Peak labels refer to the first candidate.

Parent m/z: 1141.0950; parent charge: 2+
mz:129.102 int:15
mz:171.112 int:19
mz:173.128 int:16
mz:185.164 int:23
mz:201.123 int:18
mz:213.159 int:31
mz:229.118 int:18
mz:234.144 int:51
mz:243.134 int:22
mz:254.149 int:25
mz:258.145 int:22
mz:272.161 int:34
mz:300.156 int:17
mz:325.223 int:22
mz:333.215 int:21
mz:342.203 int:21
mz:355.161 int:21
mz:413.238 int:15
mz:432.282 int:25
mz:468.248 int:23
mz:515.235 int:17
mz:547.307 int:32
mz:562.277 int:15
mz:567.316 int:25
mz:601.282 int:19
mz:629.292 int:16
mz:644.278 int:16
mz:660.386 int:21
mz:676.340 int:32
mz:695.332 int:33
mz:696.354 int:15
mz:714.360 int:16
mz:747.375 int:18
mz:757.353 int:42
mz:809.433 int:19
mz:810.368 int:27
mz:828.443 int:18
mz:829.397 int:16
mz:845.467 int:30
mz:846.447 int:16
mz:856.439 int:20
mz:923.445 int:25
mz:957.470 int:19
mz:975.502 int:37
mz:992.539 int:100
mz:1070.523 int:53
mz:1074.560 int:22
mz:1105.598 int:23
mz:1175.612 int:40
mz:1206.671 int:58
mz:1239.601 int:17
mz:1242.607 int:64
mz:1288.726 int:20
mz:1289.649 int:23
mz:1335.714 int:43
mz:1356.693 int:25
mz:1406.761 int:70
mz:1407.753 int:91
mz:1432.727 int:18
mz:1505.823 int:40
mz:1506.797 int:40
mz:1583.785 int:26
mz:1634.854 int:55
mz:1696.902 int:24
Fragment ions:
* 695.332 = y5+
* 810.368 = y6+
* 923.445 = y7+
* 1070.523 = y8+
* 1242.607 = y10+
* 1583.785 = y13+
* 1696.902 = y14+
* 213.159 = b2+
* 342.203 = b3+
* 413.238 = b4+
* 129.102 = y1-H2O+
* 258.145 = y2-NH3+
* 567.316 = b6-H2O+
* 185.164 = a2+
Interpretation: VIEAATLDLLTAFLDEQYQK [90%]
Modifications: none; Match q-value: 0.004; From protein: Type VII secretion system protein EssB (essB, Q99WU0); Protein positions: 188-207; Measured neutral mass: 2280.175 Da; Stretches of unproven order: V1-I2, A5-T6, D8-L10, T11-A12, E16-K20
Likely co-fragmented peptide: IGTVGSMEVAETIFNALDVVSK/2 at m/z 1140.59, with b2+ 171.112, y2+ 234.144, b3+ 272.161, y3+ 333.215, y4+ 432.282, y5+ 547.307, y9+ 992.539, y11+ 1206.671, y12+ 1335.714, y13+ 1406.761, y14+ 1505.823, y15+ 1634.854

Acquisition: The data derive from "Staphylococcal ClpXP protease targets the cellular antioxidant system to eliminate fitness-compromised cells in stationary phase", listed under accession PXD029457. The sample material stems from Staphylococcus aureus. The proteins underwent trypsin digestion. The data come from Orbitrap Fusion Lumos.